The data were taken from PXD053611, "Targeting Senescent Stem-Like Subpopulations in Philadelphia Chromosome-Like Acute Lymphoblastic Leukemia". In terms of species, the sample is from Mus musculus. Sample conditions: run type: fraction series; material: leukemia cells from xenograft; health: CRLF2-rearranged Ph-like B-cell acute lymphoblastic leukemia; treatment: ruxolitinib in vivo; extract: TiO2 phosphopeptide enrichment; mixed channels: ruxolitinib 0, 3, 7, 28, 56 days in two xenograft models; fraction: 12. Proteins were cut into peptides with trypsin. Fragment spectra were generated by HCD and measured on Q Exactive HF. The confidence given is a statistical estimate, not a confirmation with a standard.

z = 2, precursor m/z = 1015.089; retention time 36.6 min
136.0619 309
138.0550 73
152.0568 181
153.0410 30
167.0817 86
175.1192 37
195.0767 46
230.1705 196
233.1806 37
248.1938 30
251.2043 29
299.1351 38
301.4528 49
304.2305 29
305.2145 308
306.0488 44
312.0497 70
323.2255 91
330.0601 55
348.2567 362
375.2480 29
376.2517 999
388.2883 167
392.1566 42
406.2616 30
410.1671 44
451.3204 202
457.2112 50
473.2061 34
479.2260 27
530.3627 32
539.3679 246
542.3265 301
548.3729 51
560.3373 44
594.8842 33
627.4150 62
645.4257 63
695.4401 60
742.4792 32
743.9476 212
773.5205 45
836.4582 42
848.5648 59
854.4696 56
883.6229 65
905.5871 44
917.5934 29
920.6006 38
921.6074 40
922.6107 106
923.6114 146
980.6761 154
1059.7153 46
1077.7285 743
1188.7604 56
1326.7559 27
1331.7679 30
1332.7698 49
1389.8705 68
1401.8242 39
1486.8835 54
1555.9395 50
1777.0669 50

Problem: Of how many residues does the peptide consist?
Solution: 10 amino acid residues.

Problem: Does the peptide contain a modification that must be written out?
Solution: Yes. Mods: a TMTpro tag on the N-terminus, phosphorylation on S3, a TMTpro tag on K9 and a TMTpro tag on K10.

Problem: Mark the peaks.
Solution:
451.3204: y1
883.6229: y2
980.6761: y3
1077.7285: y4
1389.8705: y7
695.4401: y7^2+
376.2517: b1
1059.7153: y4-H2O
1188.7604: y5-NH3
594.8842: y5-NH3^2+
1555.9395: y9-H3PO4
542.3265: b3-H3PO4
854.4696: b6-H3PO4
348.2567: a1
530.3627: internal PK[TMTpro]
627.4150: internal PPK[TMTpro]
305.2145: intact tag

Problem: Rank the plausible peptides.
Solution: {"[TMTpro]-APS[Phospho]PSQPPK[TMTpro]K[TMTpro]": "99%"}

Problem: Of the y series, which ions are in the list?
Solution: y1, y2, y3, y4 and y7.

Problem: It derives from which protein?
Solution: Sister chromatid cohesion protein PDS5 homolog B (Pds5b, Q4VA53), residues 1379 to 1388.